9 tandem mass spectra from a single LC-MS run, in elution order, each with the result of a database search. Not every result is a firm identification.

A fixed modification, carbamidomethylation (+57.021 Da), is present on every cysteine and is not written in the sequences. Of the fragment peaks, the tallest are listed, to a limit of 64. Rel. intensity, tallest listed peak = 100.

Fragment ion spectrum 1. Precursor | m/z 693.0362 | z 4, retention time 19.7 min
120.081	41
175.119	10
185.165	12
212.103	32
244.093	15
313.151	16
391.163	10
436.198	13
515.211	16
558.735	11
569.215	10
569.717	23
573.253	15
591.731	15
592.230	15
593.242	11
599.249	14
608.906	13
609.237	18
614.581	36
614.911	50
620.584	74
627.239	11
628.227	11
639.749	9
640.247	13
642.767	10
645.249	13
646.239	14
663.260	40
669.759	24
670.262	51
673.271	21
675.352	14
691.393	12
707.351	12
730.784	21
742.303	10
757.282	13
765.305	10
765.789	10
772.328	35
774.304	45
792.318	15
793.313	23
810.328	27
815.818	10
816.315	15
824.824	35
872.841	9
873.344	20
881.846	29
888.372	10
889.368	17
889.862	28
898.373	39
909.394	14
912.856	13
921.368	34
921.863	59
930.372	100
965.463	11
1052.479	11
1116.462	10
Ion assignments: 175.119 y1 +R, 436.198 y3 +NM[Oxidation], 573.253 y4 +H, 888.372 y7 +SNN, 1116.462 y9 +NN, 558.735 y9²⁺, 673.271 y11²⁺ +N[Deamidated]N, 730.784 y12²⁺ +D, 774.304 y13²⁺ +S, 824.824 y14²⁺ +T, 881.846 y15²⁺ +N, 930.372 y16²⁺ +P, 620.584 y16³⁺, 663.260 b7, 810.328 b8 +F, 909.394 b9 +V, 742.303 y13-CH4SO²⁺, 765.789 y13-NH3²⁺, 815.818 y14-H2O²⁺, 816.315 y14-NH3²⁺, 872.841 y15-H2O²⁺, 898.373 y16-CH4SO²⁺, 921.368 y16-H2O²⁺, 921.863 y16-NH3²⁺, 244.093 b3-H2O, 645.249 b7-H2O, 646.239 b7-NH3, 792.318 b8-H2O, 212.103 int. PN, 313.151 int. PNT, 391.163 int. NEF, 515.211 int. PNTSD, 120.081 Imm-F, 873.344 y15-H2O²⁺ iso1, 889.368 y7 iso1
Putative IDs:
#1 SSSASNEFVPNTSDN[Deamidated]NNNSNNHNM[Oxidation]R isolated at M+1, probability 90%
Bonds covered: 13 of 24 | Source protein: SWI/SNF chromatin-remodeling complex subunit SWI1 (SWI1, P09547)

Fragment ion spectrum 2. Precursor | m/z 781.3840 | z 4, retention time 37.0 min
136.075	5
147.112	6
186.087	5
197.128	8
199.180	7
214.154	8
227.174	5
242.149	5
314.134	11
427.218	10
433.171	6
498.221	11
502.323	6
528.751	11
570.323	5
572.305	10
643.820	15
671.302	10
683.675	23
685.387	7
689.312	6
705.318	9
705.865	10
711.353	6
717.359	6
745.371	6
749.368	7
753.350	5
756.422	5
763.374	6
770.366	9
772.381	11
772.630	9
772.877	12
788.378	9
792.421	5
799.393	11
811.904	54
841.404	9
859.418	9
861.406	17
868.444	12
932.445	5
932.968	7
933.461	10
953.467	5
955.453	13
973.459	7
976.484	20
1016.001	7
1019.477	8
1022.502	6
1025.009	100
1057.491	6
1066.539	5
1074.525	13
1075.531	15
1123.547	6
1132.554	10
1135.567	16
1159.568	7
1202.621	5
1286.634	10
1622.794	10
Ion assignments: 147.112 y1 +K, 502.323 y4 +IIE, 1202.621 y10, 705.865 y12²⁺ +AH, 763.374 y13²⁺ +D, 1622.794 y14 +P, 811.904 y14²⁺, 868.444 y15²⁺ +I, 932.968 y16²⁺ +E, 976.484 y17²⁺ +S, 1075.531 y19²⁺ +TP, 717.359 y19³⁺, 1132.554 y20²⁺ +N, 749.368 y28⁴⁺, 242.149 b2 +QL, 689.312 b7, 788.378 b8 +V, 859.418 b9 +A, 973.459 b10 +N, 1025.009 b20²⁺, 683.675 b20³⁺, 1066.539 y19-H2O²⁺, 1123.547 y20-H2O²⁺, 1159.568 y21-NH3²⁺, 498.221 b5-NH3, 671.302 b7-H2O, 770.366 b8-H2O, 841.404 b9-H2O, 955.453 b10-H2O, 1057.491 b11-NH3, 1016.001 b20-H2O²⁺, 214.154 a2, 186.087 int. AN, 199.180 int. II-CO, 227.174 int. II, 314.134 int. PSE, 427.218 int. PSEI
Putative IDs:
#1 QLGN[Deamidated]TSSVANTPSEIPDAHKAEQEDIIEK, probability 85%
#2 Q[Deamidated]LGNTSSVANTPSEIPDAHKAEQEDIIEK, probability 10%
Bonds covered: 16 of 28 | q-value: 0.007 | Source protein: SWI/SNF complex subunit SWI3 (SWI3, P32591)

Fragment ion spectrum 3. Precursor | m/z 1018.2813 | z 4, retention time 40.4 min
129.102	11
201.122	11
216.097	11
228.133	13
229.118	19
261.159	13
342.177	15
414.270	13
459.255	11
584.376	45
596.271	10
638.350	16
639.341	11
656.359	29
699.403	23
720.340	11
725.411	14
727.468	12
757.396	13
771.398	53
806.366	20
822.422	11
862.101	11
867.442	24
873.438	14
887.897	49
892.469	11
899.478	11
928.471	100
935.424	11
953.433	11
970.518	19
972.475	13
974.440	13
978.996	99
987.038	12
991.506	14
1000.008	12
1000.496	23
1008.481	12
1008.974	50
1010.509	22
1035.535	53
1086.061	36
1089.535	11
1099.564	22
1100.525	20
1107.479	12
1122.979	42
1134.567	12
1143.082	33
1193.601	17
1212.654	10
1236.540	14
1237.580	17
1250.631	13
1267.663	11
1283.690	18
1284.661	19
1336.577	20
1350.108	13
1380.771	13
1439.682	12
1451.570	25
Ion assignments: 459.255 y4, 771.398 y7 +PQS, 970.518 y9 +AK, 1099.564 y10 +E, 1212.654 y11 +I, 1283.690 y12 +A, 822.422 y16²⁺, 928.471 y18²⁺ +PD, 978.996 y19²⁺ +T, 1035.535 y20²⁺ +I, 1086.061 y21²⁺ +T, 1143.082 y22²⁺ +N, 1193.601 y23²⁺ +T, 1250.631 y24²⁺ +N, 229.118 b2 +EV, 656.359 b6, 1380.771 b13, 892.469 b17²⁺, 1000.008 b19²⁺ +NT, 129.102 y1-H2O, 1134.567 y22-NH3²⁺, 638.350 b6-H2O, 639.341 b6-NH3, 991.506 b19-NH3²⁺, 201.122 a2, 216.097 int. TN
Putative IDs:
#1 EVITNVKPPSTTLSTNTNTITPDSSSVAIEAKPQSPQSK isolated at M+2, probability 90%
Bonds covered: 17 of 38 | Source protein: DNA damage checkpoint protein LCD1 (LCD1, Q04377)

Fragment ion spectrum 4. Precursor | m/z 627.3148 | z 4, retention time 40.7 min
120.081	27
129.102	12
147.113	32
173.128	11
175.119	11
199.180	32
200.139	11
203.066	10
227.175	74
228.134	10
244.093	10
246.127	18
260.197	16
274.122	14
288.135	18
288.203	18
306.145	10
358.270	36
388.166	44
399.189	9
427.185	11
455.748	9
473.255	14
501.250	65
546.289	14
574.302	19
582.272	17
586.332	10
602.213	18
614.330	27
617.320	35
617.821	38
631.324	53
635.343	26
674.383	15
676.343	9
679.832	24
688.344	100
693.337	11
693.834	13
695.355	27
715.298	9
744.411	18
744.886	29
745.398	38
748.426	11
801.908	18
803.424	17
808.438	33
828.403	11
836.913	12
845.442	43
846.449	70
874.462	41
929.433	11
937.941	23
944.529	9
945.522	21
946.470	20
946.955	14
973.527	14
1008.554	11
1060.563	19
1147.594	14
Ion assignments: 175.119 y1 +R, 288.203 y2 +I, 546.289 y4 +EE, 674.383 y5 +K, 803.424 y6 +E, 874.462 y7 +A, 973.527 y8 +V, 1060.563 y9 +S, 1147.594 y10 +S, 574.302 y10²⁺, 631.324 y11²⁺ +N, 688.344 y12²⁺ +N, 744.886 y13²⁺ +I, 801.908 y14²⁺ +N, 274.122 b2 +CL, 388.166 b3 +N, 501.250 b4 +L, 614.330 b5 +I, 679.832 y12-NH3²⁺, 836.913 y15-NH3²⁺, 937.941 y17-NH3²⁺, 246.127 a2, 473.255 a4, 199.180 int. LI-CO, 200.139 int. LN-CO, 203.066 int. SD, 227.175 int. LI, 228.134 int. LN
Putative IDs:
#1 CLNLISDSNINNSSVAEKEEIR isolated at M+1, probability 98%
Bonds covered: 17 of 21 | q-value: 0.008 | Source protein: SWI/SNF complex subunit SWI3 (SWI3, P32591)

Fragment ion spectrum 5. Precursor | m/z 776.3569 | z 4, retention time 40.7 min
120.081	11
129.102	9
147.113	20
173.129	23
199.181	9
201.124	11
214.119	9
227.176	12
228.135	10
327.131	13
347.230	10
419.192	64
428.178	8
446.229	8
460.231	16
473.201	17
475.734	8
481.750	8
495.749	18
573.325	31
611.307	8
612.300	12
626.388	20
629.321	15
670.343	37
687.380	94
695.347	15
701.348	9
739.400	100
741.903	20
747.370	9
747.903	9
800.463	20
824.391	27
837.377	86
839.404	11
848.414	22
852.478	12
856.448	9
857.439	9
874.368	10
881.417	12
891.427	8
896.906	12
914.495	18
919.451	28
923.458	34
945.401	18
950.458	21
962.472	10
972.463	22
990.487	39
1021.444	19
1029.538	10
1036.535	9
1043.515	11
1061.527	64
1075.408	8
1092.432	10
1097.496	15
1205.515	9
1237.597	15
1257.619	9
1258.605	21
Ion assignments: 147.113 y1 +K, 347.230 y3 +SL, 573.325 y5 +PE, 837.377 y7 +PS[Phospho], 419.192 y7²⁺, 950.458 y8 +L, 475.734 y8²⁺, 1097.496 y9 +M[Oxidation], 1021.444 y19²⁺, 214.119 b2 +VN, 701.348 b6, 848.414 b7 +F, 919.451 b8 +A, 460.231 b8²⁺, 990.487 b9 +A, 495.749 b9²⁺, 1061.527 b10 +A, 129.102 y1-H2O, 739.400 y7-H3PO4, 852.478 y8-H3PO4, 1043.515 b10-H2O, 173.129 int. SL-CO, 201.124 int. SL, 327.131 int. PND, 428.178 int. PNDT, 120.081 Imm-F
Putative IDs:
#1 VNTKEEFAAAPNDTSSGTNAM[Oxidation]LPS[Phospho]PESLK, probability 90%
Bonds covered: 12 of 28 | Source protein: SWI/SNF chromatin-remodeling complex subunit SNF5 (SNF5, P18480)

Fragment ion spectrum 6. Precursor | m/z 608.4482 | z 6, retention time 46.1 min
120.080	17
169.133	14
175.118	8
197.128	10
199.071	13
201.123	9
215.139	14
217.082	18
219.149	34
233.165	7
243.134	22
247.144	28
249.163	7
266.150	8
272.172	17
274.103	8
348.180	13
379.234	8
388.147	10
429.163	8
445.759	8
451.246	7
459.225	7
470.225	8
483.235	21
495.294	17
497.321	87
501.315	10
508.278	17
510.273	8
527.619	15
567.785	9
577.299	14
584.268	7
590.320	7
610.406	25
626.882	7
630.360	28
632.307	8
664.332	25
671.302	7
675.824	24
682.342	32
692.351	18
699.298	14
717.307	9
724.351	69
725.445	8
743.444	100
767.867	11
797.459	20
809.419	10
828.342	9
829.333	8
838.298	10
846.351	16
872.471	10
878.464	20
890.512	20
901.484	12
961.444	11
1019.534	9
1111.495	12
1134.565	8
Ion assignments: 175.118 y1 +R, 272.172 y2 +P, 497.321 y4 +PK, 249.163 y4²⁺, 610.406 y5 +I, 872.471 y7 +M[Oxidation]D, 1019.534 y8 +F, 510.273 y8²⁺, 1134.565 y9 +D, 567.785 y9²⁺, 632.307 y10²⁺ +E, 675.824 y11²⁺ +S, 724.351 y12²⁺ +P, 483.235 y12³⁺, 767.867 y13²⁺ +S, 961.444 y17²⁺, 243.134 b2 +LE, 717.307 b7, 846.351 b8 +E, 1111.495 b11 +PPA, 692.351 y12-CH4SO²⁺, 699.298 b7-H2O, 828.342 b8-H2O, 215.139 a2, 169.133 int. PV-CO, 197.128 int. PV, 199.071 int. SE-H2O, 201.123 int. VT, 217.082 int. SE, 266.150 int. PPA, 274.103 int. EGS, 379.234 int. PPAL, 388.147 int. GSEN, 429.163 int. PSED, 470.225 int. PVTGD, 508.278 int. PPALE, 584.268 int. PVTGDN, 120.080 Imm-F
Putative IDs:
#1 LEGSENSEPPALESSPVTGDNSPSEDFM[Oxidation]DIPKPR isolated at M+1, probability 85%
#2 something else, probability 15%
Bonds covered: 16 of 33 | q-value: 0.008 | Source protein: Transcription regulatory protein SNF2 (SNF2, P22082)

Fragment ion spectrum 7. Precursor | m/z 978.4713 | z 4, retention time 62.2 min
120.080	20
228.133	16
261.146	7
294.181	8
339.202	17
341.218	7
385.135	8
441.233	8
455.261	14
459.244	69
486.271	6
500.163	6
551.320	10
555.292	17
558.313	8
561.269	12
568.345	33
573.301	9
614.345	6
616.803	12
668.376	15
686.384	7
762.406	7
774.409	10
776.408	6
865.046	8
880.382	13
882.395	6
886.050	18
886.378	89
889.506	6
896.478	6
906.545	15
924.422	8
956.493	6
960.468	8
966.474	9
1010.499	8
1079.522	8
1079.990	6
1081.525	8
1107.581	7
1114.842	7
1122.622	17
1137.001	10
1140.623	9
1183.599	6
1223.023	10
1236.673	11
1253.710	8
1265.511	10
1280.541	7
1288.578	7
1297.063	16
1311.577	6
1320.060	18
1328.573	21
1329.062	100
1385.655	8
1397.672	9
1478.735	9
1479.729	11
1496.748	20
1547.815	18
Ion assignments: 762.406 y7, 1010.499 y9 +TM[Oxidation], 1081.525 y10 +A, 1079.990 y20²⁺, 1137.001 y21²⁺ +N, 1223.023 y23²⁺ +GD, 1328.573 y25²⁺ +PN, 886.050 y25³⁺, 228.133 b2 +LN, 341.218 b3 +L, 455.261 b4 +N, 568.345 b5 +L, 906.545 b8 +PLQ, 1140.623 b10 +FS, 1253.710 b11 +L, 558.313 y5-H2O, 1320.060 y25-NH3²⁺, 551.320 b5-NH3, 889.506 b8-NH3, 1122.622 b10-H2O, 339.202 int. PLQ, 486.271 int. PLQF, 573.301 int. PLQFS, 120.080 Imm-F, 886.378 y25³⁺ iso1
Putative IDs:
#1 LNLNLPLQFSLPNGDNSTTTNTDQNN[Deamidated]ATM[Oxidation]GEETAKK isolated at M+2, probability 25%
#2 LNLNLPLQFSLPNGDNSTTTN[Deamidated]TDQNNATM[Oxidation]GEETAKK isolated at M+2, probability 25%
#3 LNLNLPLQFSLPNGDNSTTTNTDQN[Deamidated]NATM[Oxidation]GEETAKK isolated at M+2, probability 20%
#4 LNLNLPLQFSLPNGDN[Deamidated]STTTNTDQNNATM[Oxidation]GEETAKK isolated at M+2, probability 15%
#5 something else, probability 15%

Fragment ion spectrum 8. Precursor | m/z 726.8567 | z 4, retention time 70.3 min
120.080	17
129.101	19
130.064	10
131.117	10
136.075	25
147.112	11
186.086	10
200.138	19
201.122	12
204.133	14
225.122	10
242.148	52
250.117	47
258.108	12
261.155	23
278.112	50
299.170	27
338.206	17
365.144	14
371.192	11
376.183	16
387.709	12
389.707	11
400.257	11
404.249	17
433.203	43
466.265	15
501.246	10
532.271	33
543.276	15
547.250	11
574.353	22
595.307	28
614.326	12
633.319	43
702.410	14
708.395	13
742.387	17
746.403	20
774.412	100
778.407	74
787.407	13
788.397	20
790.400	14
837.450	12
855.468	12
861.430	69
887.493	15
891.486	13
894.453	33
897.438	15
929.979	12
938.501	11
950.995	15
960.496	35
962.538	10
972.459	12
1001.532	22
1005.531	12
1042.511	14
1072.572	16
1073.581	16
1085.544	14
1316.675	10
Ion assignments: 147.112 y1 +K, 261.155 y2 +N, 376.183 y3 +N[Deamidated], 433.203 y4 +G, 532.271 y5 +V, 633.319 y6 +T, 746.403 y7 +L, 861.430 y8 +D, 960.496 y9 +V, 1073.581 y10 +I, 1316.675 y12 +DQ, 894.453 y16²⁺, 950.995 y17²⁺ +I, 278.112 b2 +NY, 365.144 b3 +S, 972.459 b16²⁺, 129.101 y1-H2O, 250.117 a2, 136.075 Imm-Y
Putative IDs:
#1 NYSPYYNTIDDLKDQIVDLTVGN[Deamidated]NK isolated at M+1, probability 85%
#2 something else, probability 15%
Bonds covered: 15 of 24 | Source protein: Keratin, type I cytoskeletal 9 (KRT9, P35527)

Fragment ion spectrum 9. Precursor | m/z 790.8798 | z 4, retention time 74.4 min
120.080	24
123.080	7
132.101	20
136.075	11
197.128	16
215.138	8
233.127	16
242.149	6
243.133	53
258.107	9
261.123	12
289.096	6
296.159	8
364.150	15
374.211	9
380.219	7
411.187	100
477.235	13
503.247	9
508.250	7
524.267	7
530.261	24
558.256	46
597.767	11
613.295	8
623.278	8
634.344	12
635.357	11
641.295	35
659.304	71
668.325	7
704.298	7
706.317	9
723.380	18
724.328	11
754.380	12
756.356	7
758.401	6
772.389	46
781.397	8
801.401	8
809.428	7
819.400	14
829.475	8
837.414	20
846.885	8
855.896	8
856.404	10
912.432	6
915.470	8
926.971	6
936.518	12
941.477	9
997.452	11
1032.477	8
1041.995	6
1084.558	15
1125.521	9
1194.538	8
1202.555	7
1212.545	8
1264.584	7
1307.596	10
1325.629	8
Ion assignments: 132.101 y1 +L, 634.344 y5, 258.107 b2 +EQ, 508.250 b4 +HI, 623.278 b5 +D, 724.328 b6 +T, 837.414 b7 +I, 997.452 b8 +C, 1125.521 b9 +Q, 1212.545 b10 +S, 1325.629 b11 +I, 855.896 b14²⁺ +QEQ, 912.432 b15²⁺ +I, 243.133 y2-H2O, 915.470 y8-H2O, 706.317 b6-H2O, 819.400 b7-H2O, 1194.538 b10-H2O, 597.767 b10-H2O²⁺, 1307.596 b11-H2O, 846.885 b14-H2O²⁺, 1032.477 b17-NH3²⁺, 374.211 int. PYI, 120.080 Imm-F, 136.075 Imm-Y, 856.404 b14²⁺ iso1
Putative IDs:
#1 EQHIDTICQSIQEQIQEFQGNPYIEL, probability 99%
Bonds covered: 13 of 25 | Source protein: SWI/SNF chromatin-remodeling complex subunit SNF5 (SNF5, P18480)

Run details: The analysed material came from Saccharomyces cerevisiae. The sample: material: purified SWI/SNF complex bound to nucleosomes; treatment: BS3 crosslinking; dose: 115 uM BS3; time: 2 h crosslinking. The digesting enzyme was trypsin. How were the spectra acquired? On LTQ Orbitrap Elite, using HCD.